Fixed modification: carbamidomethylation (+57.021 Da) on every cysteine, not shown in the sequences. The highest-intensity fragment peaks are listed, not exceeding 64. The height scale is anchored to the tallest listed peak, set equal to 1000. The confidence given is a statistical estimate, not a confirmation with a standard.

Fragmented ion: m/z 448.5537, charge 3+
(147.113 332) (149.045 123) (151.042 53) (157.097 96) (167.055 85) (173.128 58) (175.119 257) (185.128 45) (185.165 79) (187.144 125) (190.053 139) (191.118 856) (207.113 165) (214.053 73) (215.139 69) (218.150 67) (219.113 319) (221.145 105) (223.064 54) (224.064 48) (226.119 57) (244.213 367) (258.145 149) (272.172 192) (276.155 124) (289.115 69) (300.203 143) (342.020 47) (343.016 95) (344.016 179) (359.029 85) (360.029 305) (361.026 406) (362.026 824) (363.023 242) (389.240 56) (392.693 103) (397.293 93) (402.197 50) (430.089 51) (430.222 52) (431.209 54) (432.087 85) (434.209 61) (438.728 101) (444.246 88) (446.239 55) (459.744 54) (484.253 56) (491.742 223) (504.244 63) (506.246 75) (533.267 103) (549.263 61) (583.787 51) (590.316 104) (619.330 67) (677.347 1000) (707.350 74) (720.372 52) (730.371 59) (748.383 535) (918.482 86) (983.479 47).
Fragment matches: 175.119 [y1]; 187.144 [a2]; 215.139 [b2]; 272.172 [y2]; 392.693 [y6++]; 434.209 [y7-H2O++]; 459.744 [y8-CH4SO++]; 484.253 [y4-CH4SO]; 491.742 [y8++]; 918.482 [y8-CH4SO]
Top candidate: ITM(ox)PTHVM(ox)EPR [0.90]
Theoretical neutral mass: 1342.6373 Da | Error: +1.4 ppm | Share of listed intensity explained: 12% | Backbone bonds with an ion: 5 of 10 | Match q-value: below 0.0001 | Protein: Oxysterol binding protein, putative (EHI_074110, C4M300) | Residues: 59-69 | Protein's organism: Entamoeba histolytica | Residues whose order the peaks leave open: I1-T2, P4-T5, H6-E9
Probably co-isolated: FASSNLEK, 2+, precursor 448.23. Ions: 147.113 [y1]; 219.113 [b2]; 276.155 [y2]; 389.240 [y3]; 590.316 [y5]; 677.347 [y6]; 748.383 [y7]

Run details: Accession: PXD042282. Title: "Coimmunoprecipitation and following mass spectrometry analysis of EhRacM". Sample origin: Entamoeba histolytica HM-1:IMSS. The sample: strain: HM-1:IMSS; material: trophozoites; genotype: HA-EhRacM overexpression; treatment: DSP crosslinking; medium: BIS medium; extract: anti-HA co-immunoprecipitation eluate. Proteolysis: trypsin. Instrument of acquisition: Orbitrap Fusion Lumos.